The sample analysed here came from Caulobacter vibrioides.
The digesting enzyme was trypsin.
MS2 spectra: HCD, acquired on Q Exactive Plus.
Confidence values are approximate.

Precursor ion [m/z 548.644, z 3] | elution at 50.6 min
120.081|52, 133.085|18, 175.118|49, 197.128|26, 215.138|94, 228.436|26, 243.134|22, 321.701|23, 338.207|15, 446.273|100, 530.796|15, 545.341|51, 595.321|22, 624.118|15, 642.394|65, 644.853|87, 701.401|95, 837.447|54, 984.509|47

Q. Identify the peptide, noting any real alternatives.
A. ELLVERDFPVASLR
Probability: 0.99

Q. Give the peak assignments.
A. 120.081 -> imm(F); 175.118 -> y(1); 197.128 -> PV internal; 215.138 -> a(2); 243.134 -> b(2); 321.701 -> y(6)²⁺; 338.207 -> b(3)-H2O; 446.273 -> y(4); 530.796 -> y(9)²⁺; 545.341 -> y(5); 595.321 -> y(10)²⁺; 642.394 -> y(6); 644.853 -> y(11)²⁺; 701.401 -> y(12)²⁺; 837.447 -> b(7)-H2O; 984.509 -> b(8)-H2O

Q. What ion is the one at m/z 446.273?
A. m/z 446.273 is due to y(4), that is, the last 4 residues (ASLR), charge 1+.